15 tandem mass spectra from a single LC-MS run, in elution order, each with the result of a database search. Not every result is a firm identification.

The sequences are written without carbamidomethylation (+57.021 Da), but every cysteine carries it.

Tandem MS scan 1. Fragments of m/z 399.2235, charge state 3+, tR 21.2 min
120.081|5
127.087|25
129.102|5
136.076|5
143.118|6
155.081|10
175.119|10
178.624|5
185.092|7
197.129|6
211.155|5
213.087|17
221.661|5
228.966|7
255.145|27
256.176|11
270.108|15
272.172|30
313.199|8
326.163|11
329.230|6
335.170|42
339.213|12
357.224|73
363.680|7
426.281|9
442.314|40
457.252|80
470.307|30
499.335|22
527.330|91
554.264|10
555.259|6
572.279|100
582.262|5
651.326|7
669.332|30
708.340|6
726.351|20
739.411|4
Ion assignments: -
Possible peptides: no reliable match

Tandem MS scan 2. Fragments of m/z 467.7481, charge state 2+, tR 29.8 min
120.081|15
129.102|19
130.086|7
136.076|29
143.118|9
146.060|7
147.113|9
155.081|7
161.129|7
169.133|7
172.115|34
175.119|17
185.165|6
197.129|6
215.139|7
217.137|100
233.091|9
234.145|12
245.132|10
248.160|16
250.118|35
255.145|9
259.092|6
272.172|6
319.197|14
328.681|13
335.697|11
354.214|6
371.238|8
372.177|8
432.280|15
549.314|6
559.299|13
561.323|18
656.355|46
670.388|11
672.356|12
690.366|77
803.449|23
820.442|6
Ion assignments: -
Possible peptides: unknown

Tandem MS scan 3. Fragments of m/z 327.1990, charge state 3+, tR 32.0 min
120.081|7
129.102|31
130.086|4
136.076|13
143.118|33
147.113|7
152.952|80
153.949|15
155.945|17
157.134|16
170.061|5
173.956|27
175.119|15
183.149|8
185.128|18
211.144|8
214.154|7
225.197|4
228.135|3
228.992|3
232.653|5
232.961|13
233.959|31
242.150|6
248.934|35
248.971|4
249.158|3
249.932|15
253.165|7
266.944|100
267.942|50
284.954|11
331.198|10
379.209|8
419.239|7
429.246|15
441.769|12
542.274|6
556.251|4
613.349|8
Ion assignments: 175.12 (y1), 419.24 (y3), 613.35 (y5), 441.77 (y7²⁺), 211.14 (b2), 232.65 (b4²⁺), 183.15 (a2), 120.08 (imm(F))
Possible peptides:
- PLRPPPFR (probable)

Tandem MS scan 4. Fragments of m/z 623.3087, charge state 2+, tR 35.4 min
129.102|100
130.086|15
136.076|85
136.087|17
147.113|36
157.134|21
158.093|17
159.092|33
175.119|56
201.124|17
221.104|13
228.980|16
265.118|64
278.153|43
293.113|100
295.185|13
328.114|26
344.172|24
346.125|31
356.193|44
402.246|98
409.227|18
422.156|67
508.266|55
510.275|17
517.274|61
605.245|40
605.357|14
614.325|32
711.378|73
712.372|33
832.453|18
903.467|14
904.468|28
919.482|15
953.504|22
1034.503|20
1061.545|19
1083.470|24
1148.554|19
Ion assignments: -
Possible peptides: unassigned

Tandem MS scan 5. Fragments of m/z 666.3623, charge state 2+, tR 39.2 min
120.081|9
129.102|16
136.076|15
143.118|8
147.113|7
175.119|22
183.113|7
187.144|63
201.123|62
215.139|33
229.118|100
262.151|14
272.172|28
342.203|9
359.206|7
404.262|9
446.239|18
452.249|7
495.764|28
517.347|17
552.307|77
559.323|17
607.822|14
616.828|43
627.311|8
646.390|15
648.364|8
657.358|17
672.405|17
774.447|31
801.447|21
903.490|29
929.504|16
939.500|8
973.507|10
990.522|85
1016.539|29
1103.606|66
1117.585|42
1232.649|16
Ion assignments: 175.12 (y1), 262.15 (y2), 404.26 (y3), 517.35 (y4), 646.39 (y5), 201.12 (b2), 183.11 (b2-H2O), 657.36 (precursor-H2O²⁺)
Possible peptides:
- LSEIENEIK[Methyl]SR (probable)

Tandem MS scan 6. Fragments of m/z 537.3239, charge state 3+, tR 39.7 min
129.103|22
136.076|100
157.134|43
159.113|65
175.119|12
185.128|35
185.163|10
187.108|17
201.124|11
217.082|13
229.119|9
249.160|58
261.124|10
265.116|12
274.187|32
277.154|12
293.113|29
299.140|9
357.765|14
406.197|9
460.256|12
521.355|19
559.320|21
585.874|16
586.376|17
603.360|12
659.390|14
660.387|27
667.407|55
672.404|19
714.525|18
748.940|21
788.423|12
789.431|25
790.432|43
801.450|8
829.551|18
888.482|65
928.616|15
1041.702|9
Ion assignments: 714.53 (y6), 357.77 (y6²⁺), 829.55 (y7), 928.62 (y8), 1041.70 (y9), 521.36 (y9²⁺), 585.87 (y10²⁺), 667.41 (y11²⁺), 748.94 (y12²⁺), 277.15 (b2), 129.10 (y1-H2O), 249.16 (a2), 406.20 (int(YEI)), 136.08 (imm(Y)), 586.38 (y10²⁺ isotope)
Possible peptides:
- LYYEIVDGK[Methyl]IK[Methyl]LK (probable)

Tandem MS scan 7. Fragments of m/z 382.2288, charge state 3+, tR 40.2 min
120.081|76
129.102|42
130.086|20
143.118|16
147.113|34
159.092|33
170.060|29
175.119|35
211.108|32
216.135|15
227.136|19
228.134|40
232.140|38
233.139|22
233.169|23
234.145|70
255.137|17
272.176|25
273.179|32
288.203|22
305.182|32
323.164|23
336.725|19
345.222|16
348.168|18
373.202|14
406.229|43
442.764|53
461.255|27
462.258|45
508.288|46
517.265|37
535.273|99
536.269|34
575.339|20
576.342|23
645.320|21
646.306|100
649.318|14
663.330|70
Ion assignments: 175.12 (y1), 288.20 (y2), 336.73 (y5²⁺), 442.76 (y7²⁺), 233.17 (a2), 120.08 (imm(F))
Possible peptides:
- FLPDK[Methyl]IEIR (possible)
- FLPDKIE[Methyl]IR (unlikely)

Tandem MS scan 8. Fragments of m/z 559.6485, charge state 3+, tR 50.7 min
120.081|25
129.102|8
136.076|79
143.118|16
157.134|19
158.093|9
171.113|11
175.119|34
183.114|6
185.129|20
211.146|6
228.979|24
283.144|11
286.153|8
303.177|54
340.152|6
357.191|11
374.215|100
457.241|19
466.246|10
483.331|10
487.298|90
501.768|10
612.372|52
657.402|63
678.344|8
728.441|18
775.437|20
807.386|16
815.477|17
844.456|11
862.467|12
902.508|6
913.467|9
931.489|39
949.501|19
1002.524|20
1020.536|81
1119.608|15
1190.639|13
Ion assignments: -
Possible peptides: not identified

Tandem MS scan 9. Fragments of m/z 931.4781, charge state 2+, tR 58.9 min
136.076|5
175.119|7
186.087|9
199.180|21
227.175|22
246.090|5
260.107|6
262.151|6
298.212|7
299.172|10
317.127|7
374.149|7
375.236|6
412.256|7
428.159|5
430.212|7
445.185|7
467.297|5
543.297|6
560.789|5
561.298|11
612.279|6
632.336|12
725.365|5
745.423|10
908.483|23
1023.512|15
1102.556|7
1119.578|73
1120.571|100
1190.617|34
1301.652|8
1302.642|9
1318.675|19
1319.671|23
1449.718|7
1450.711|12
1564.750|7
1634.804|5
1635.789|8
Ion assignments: 175.12 (y1), 262.15 (y2), 375.24 (y3), 561.30 (y5), 632.34 (y6), 745.42 (y7), 908.48 (y8), 1023.51 (y9), 1120.57 (y10), 560.79 (y10²⁺), 1319.67 (y12), 1450.71 (y13), 1564.75 (y14), 1635.79 (y15), 227.18 (b2), 298.21 (b3), 412.26 (b4), 543.30 (b5), 1301.65 (b12), 1102.56 (y10-H2O), 1302.64 (y12-NH3), 725.37 (b7-NH3), 199.18 (a2), 186.09 (int(AN)), 246.09 (int(NM)), 260.11 (int(MQ)), 299.17 (int(LAN)), 317.13 (int(ANM)), 374.15 (int(NMQ)), 430.21 (int(LANM)), 445.19 (int(ANMQ)), 136.08 (imm(Y))
Possible peptides:
- ILANMQAPN[Deamidated]YLAGEISR (possible)
- ILANMQ[Deamidated]APNYLAGEISR (possible)

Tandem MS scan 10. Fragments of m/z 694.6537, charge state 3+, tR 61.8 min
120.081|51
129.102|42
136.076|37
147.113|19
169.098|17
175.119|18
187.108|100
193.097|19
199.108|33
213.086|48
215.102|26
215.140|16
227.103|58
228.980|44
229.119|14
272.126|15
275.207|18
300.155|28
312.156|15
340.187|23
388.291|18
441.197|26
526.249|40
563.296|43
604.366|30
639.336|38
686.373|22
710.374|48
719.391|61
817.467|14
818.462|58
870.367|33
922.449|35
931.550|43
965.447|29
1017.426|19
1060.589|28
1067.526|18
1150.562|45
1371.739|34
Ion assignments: 175.12 (y1), 563.30 (y5), 965.45 (y9), 870.37 (b7), 1017.43 (b8), 120.08 (imm(F)), 136.08 (imm(Y))
Possible peptides:
- HLDM[Oxidation]EVEFVGDVMGPYAR isolated at M+1 (possible)

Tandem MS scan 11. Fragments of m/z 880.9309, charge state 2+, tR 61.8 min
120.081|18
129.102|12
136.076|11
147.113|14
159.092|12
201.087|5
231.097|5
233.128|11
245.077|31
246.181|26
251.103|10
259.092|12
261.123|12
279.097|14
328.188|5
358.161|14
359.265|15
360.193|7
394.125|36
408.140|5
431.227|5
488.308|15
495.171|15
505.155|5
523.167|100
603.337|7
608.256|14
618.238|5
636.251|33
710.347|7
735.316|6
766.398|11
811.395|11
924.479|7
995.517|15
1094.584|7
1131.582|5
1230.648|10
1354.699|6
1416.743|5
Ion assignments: 147.11 (y1), 710.35 (y7), 811.40 (y8), 924.48 (y9), 995.52 (y10), 1094.58 (y11), 1354.70 (y13), 259.09 (b2), 129.10 (y1-H2O), 231.10 (a2), 120.08 (imm(F)), 136.08 (imm(Y))
Possible peptides:
- EEFPYVAITGYTNAGK isolated at M+1 (confident)

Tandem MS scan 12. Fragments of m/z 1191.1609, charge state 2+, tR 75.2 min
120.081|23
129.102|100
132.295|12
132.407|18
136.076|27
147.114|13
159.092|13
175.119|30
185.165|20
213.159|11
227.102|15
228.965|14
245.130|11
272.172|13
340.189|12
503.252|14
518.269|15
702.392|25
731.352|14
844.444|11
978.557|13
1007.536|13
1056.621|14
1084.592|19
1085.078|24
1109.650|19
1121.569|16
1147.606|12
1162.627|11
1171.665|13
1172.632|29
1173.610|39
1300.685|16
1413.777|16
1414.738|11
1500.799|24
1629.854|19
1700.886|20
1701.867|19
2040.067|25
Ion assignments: 175.12 (y1), 518.27 (y5), 702.39 (y7), 1056.62 (y10), 1300.69 (y12), 1413.78 (y13), 1500.80 (y14), 1629.85 (y15), 1700.89 (y16), 2040.07 (y19), 1084.59 (y20²⁺), 213.16 (b2), 185.17 (a2), 340.19 (int(PEL))
Possible peptides:
- LVKPELAESLEDQLIALAQSGR isolated at M+1 (confident)

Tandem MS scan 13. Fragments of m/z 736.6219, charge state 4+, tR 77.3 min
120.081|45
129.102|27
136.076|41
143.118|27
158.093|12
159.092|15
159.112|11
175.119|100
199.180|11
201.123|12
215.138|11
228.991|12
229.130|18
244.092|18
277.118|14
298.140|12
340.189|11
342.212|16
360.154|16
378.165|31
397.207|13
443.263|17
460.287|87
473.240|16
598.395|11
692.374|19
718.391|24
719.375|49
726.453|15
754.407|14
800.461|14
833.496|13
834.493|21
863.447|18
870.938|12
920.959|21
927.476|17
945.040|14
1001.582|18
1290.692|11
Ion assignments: 175.12 (y1), 754.41 (y12²⁺), 863.45 (y14²⁺), 920.96 (y15²⁺), 201.12 (b2), 598.40 (b6), 726.45 (b7), 158.09 (y1-NH3), 120.08 (imm(F))
Possible peptides:
- TVK[Methyl]ALAQMDMDSMINLMMK[Methyl]FAELQR (unlikely)
- TVK[Methyl]ALAQMDMDSMINLMMKFAE[Methyl]LQR (unlikely)

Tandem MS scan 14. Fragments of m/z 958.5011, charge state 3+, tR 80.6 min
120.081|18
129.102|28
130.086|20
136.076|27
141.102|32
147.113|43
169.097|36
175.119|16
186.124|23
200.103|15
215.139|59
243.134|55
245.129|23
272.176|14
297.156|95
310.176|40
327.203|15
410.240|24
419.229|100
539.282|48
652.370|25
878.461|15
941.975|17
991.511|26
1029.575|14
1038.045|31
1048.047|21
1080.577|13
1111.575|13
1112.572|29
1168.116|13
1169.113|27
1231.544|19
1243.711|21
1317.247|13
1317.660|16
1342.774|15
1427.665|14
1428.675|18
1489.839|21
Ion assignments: -
Possible peptides: no reliable match

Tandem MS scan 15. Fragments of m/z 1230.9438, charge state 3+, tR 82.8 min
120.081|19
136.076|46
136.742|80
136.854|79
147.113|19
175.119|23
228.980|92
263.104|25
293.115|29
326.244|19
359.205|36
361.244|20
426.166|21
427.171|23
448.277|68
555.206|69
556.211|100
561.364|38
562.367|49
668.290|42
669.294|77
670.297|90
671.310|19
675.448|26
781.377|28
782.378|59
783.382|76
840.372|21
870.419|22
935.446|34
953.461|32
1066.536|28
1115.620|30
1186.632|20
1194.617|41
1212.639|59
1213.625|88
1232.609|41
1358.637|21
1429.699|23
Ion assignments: -
Possible peptides: unknown

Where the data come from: Sample details: organism: Metallosphaera javensis; material: whole cells; treatment: none (host monoculture). The peptides result from digestion with trypsin. The instrument was Orbitrap Exploris 480, and the fragmentation method was HCD.